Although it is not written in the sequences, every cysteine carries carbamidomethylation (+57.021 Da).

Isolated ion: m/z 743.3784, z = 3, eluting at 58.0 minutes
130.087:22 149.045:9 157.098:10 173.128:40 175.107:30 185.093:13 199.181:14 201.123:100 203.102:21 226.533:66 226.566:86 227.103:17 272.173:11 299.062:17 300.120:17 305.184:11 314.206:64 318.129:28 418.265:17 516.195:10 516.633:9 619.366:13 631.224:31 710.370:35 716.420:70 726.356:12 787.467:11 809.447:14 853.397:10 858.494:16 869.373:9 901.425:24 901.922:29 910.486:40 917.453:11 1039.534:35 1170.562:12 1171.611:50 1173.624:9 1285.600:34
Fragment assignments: 173.128 is a2, 201.123 is b2, 272.173 is y2, 300.120 is DPS internal, 314.206 is b3, 516.195 is PESSD internal, 619.366 is y5, 631.224 is PESSDD internal, 716.420 is y6, 787.467 is y7, 809.447 is b8-H2O, 858.494 is y8, 901.425 is y17 2+, 901.922 is y17 2+ M+1, 1171.611 is y11
Ranking:
1. TVLLPESSDDPSEAAPPHLPR	0.90
Modifications: none | Elemental formula: C97H154N26O34 | Calculated monoisotopic mass: 2227.1121 Da | Share of listed intensity explained: 46% | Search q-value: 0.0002 | Residues the ladder does not order: T1-V2, P5-D10, P11-E13, P17-L19, P20-R21
Likely interfering peptide: TTDMETVYELGTK, charge 2, m/z 744.35; its peaks: 203.102 is b2, 305.184 is y3, 318.129 is b3, 418.265 is y4, 710.370 is y6, 910.486 is y8, 1039.534 is y9, 1170.562 is y10, 1285.600 is y11

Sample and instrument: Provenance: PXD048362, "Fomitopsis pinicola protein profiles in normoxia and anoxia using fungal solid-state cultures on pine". Organism(s): Fomitopsis pinicola. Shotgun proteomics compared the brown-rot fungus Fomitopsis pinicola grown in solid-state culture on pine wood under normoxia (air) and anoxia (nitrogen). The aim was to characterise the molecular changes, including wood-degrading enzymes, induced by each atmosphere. The proteins underwent trypsin digestion. Mass spectrometer: Orbitrap Exploris 480.